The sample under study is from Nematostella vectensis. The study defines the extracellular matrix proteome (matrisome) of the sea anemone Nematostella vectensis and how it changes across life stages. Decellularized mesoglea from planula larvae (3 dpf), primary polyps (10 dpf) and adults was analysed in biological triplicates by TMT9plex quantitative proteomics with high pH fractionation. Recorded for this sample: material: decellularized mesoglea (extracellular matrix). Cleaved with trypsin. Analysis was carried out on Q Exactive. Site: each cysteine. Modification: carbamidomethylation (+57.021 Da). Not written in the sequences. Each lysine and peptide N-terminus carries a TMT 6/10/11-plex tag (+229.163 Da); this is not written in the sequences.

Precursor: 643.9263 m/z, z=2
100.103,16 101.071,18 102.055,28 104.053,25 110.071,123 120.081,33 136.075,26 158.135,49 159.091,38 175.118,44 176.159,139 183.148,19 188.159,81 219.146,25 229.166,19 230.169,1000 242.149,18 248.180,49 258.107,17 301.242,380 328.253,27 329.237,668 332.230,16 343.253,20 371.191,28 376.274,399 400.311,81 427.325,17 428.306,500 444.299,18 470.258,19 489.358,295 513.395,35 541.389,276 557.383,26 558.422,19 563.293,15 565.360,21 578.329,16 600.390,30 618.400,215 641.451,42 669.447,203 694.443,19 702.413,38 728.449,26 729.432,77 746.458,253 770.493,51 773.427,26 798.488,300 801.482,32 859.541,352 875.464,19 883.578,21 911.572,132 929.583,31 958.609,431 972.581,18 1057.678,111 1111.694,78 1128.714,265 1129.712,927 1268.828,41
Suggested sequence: VVLQELK 99%
Mods: only the fixed ones
Precursor mass error: +0.4 ppm
Share of listed intensity explained: 70%
Neutral mass: 1285.838 Da
Order not shown by the fragments: none
Ions assigned:
100.103,16 [?] 101.071,18 [imm(Q)] 102.055,28 [imm(E)] 104.053,25 [?] 110.071,123 [?] 120.081,33 [?] 136.075,26 [?] 158.135,49 [?] 159.091,38 [?] 175.118,44 [?] 176.159,139 [?] 183.148,19 [?] 188.159,81 [?] 219.146,25 [?] 229.166,19 [?] 230.169,1000 [tag ion] 242.149,18 [LQ internal] 248.180,49 [?] 258.107,17 [QE internal] 301.242,380 [a1] 328.253,27 [?] 329.237,668 [b1] 332.230,16 [?] 343.253,20 [?] 371.191,28 [LQE internal] 376.274,399 [y1] 400.311,81 [a2] 427.325,17 [?] 428.306,500 [b2] 444.299,18 [?] 470.258,19 [VLQE internal] 489.358,295 [y2] 513.395,35 [a3] 541.389,276 [b3] 557.383,26 [?] 558.422,19 [?] 563.293,15 [?] 565.360,21 [?] 578.329,16 [?] 600.390,30 [y3-18] 618.400,215 [y3] 641.451,42 [a4] 669.447,203 [b4] 694.443,19 [?] 702.413,38 [?] 728.449,26 [y4-18] 729.432,77 [y4-17] 746.458,253 [y4] 770.493,51 [a5] 773.427,26 [?] 798.488,300 [b5] 801.482,32 [?] 859.541,352 [y5] 875.464,19 [?] 883.578,21 [a6] 911.572,132 [b6] 929.583,31 [?] 958.609,431 [y6] 972.581,18 [?] 1057.678,111 [?] 1111.694,78 [?] 1128.714,265 [?] 1129.712,927 [?] 1268.828,41 [?]